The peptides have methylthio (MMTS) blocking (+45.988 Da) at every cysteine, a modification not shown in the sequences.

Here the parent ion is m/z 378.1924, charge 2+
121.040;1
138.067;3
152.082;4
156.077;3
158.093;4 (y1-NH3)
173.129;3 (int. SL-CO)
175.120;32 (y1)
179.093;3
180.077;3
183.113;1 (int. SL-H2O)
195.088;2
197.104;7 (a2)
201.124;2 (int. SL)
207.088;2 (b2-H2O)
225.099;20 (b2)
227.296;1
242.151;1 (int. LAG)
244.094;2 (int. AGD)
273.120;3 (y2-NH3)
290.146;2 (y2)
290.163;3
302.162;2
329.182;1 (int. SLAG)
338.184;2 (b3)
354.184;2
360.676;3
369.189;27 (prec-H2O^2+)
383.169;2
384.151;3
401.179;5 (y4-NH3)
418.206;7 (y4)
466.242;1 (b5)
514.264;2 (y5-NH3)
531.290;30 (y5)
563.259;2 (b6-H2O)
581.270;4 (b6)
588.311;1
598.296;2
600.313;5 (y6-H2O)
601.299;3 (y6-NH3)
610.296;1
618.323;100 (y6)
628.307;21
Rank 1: HSLAGDR
Chance of being right: 0.75
Could also be: something else (confidence 0.25)
Precursor neutral mass: 754.370 Da

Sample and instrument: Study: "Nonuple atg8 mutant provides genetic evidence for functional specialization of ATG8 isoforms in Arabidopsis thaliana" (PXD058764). The analysed material came from Arabidopsis thaliana. Recorded for this sample: strain: Col-0; material: seedlings, 7-day-old; extract: streptavidin pull-down of biotinylated proteins, on-bead trypsin digest. Protein cleavage by trypsin. Tandem mass spectra were obtained on Orbitrap Exploris 480 by means of HCD fragmentation.